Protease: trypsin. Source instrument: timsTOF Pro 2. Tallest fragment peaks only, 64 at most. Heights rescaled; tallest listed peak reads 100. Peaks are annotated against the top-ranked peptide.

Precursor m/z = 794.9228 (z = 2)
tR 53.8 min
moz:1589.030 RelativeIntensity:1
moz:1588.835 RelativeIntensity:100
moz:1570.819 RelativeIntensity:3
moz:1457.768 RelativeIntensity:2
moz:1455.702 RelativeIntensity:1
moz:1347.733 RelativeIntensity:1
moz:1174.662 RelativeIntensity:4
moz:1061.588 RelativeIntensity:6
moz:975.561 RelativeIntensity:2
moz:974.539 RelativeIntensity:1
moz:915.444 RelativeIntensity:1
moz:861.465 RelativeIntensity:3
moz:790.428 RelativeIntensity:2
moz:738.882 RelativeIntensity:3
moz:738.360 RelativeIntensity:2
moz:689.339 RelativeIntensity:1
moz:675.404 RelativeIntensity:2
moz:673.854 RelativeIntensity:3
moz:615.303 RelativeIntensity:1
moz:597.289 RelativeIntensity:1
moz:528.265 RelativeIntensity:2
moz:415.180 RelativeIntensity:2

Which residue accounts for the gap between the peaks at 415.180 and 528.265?
Observed 113.085, residue mass 113.084, matched to leucine or isoleucine (L/I).

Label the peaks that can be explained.
415.180 is b4 | 528.265 is b5 | 597.289 is b6-H2O | 615.303 is b6 | 673.854 is y13++ | 675.404 is y6 | 790.428 is y7 | 861.465 is y8 | 974.539 is y9 | 1061.588 is y10 | 1174.662 is y11 | 1457.768 is y14-H2O | 1588.835 is p

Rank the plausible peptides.
- LEGDLSLADKEVTAK (95%)

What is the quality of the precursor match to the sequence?
Compared with the calculated m/z (794.9251), the error amounts to -2.8 ppm.